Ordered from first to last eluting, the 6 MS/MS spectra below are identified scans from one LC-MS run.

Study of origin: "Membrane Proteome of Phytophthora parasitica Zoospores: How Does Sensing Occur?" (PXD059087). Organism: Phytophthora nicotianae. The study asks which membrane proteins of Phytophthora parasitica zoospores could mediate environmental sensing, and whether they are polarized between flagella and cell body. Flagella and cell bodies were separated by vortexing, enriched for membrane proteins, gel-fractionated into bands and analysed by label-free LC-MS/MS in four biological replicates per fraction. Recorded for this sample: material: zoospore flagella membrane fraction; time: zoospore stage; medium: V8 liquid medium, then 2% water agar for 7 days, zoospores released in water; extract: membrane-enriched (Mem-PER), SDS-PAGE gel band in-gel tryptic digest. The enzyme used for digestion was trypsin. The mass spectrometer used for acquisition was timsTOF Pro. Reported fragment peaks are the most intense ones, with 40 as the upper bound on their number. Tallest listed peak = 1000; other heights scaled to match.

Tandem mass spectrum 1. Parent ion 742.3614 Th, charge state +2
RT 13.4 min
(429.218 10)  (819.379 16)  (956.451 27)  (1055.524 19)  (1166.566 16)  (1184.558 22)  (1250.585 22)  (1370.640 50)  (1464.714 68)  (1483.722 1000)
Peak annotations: {"b3": 429.218, "y8": 819.379, "y9": 956.451, "y10": 1055.524, "y11-H2O": 1166.566, "y11": 1184.558, "b11": 1250.585, "y12": 1370.640, "p": 1483.722}
Match: IWEVHQGEGVDSK
Certainty: fairly confident

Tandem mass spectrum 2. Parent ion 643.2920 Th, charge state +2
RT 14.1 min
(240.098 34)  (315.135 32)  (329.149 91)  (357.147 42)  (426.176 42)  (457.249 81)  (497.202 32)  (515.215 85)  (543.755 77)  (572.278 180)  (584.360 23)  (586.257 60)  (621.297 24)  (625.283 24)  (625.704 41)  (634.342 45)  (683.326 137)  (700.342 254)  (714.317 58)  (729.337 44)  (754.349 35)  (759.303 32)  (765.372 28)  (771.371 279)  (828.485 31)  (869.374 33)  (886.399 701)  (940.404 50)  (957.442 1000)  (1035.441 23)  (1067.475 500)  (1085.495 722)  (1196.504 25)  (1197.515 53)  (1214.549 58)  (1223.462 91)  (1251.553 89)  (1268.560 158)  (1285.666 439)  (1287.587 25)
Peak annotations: {"int QAD": 315.135, "b3": 329.149, "y3": 457.249, "b5-H2O": 497.202, "b5": 515.215, "y4": 572.278, "b6": 586.257, "y5": 700.342, "b7": 714.317, "y6-NH3": 754.349, "y6": 771.371, "y7-NH3": 869.374, "y7": 886.399, "y8-NH3": 940.404, "y8": 957.442, "y9-H2O": 1067.475, "y9": 1085.495, "y10-NH3": 1197.515, "y10": 1214.549}
Match: AEQADAQDFYK
Certainty: confident

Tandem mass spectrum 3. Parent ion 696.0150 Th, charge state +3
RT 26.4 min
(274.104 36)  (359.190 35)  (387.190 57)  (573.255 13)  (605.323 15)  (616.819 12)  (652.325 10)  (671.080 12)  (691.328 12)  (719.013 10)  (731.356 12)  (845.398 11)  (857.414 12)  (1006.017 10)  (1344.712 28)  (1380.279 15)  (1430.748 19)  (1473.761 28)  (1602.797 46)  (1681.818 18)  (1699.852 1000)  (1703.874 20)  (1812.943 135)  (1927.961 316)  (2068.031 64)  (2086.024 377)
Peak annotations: {"b3": 274.104, "b4": 387.190, "y11": 1344.712, "y12": 1473.761, "y13": 1602.797, "y14": 1699.852, "y15": 1812.943, "y16": 1927.961, "p": 2086.024}
Match: SADLPEELRLNEQETVDK
Certainty: fairly confident

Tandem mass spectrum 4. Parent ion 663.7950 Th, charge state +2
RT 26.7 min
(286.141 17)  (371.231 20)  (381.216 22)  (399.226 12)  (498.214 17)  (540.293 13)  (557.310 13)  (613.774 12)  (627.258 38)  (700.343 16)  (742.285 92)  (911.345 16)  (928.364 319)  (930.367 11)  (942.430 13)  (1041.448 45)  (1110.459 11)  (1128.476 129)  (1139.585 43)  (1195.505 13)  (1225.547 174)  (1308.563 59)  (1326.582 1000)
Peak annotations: {"b3": 286.141, "a4": 371.231, "b4-H2O": 381.216, "b4": 399.226, "y3": 498.214, "y4": 627.258, "y5": 742.285, "y6-NH3": 911.345, "y6": 928.364, "y7": 1041.448, "y8": 1128.476, "y9": 1225.547, "p": 1326.582}
Match: TPSIWDEYC[Carbamidomethyl]R
Certainty: confident

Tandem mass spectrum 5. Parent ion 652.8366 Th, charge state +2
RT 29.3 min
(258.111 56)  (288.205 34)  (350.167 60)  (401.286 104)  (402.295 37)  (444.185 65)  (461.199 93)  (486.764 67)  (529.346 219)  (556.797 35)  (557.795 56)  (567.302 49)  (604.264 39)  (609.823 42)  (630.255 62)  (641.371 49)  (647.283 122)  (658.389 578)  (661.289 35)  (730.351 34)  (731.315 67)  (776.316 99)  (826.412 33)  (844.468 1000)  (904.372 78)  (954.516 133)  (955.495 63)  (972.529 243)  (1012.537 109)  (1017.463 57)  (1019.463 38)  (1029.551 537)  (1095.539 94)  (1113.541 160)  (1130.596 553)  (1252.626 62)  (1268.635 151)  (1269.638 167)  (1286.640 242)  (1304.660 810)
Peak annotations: {"b3-H2O": 258.111, "y2": 288.205, "y3": 401.286, "int QWE": 444.185, "b5": 461.199, "y7++": 486.764, "y4": 529.346, "y9-H2O++": 556.797, "b6-NH3": 630.255, "y5-NH3": 641.371, "b6": 647.283, "y5": 658.389, "b7": 776.316, "y6": 844.468, "b8": 904.372, "y7-H2O": 954.516, "y7-NH3": 955.495, "y7": 972.529, "y8-NH3": 1012.537, "b9": 1017.463, "y8": 1029.551, "y9": 1130.596, "p": 1304.660}
Match: SSTGQWEQLLR
Certainty: confident

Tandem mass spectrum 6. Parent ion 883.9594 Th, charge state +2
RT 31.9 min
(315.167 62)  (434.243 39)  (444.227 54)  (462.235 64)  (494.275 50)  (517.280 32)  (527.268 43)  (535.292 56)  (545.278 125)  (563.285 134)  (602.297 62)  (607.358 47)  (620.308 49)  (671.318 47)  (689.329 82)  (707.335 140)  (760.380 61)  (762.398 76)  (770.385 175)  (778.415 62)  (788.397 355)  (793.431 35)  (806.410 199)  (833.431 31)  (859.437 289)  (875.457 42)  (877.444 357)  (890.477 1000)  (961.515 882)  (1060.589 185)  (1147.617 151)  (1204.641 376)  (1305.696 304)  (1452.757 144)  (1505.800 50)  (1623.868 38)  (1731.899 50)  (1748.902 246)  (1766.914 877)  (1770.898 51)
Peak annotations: {"b4": 315.167, "a5": 434.243, "b5-H2O": 444.227, "b5": 462.235, "y4": 494.275, "a6": 535.292, "b6-H2O": 545.278, "b6": 563.285, "b7-H2O": 602.297, "y5": 607.358, "b7": 620.308, "b8-H2O": 689.329, "b8": 707.335, "y15++": 762.398, "a9": 778.415, "b9-H2O": 788.397, "y7": 793.431, "b9": 806.410, "b10-H2O": 859.437, "p-NH3++": 875.457, "b10": 877.444, "y8": 890.477, "y9": 961.515, "y10": 1060.589, "y11": 1147.617, "y12": 1204.641, "y13": 1305.696, "y14": 1452.757, "y15-H2O": 1505.800, "p": 1766.914}
Match: GSVAFTGSVAPGEITFAR
Certainty: confident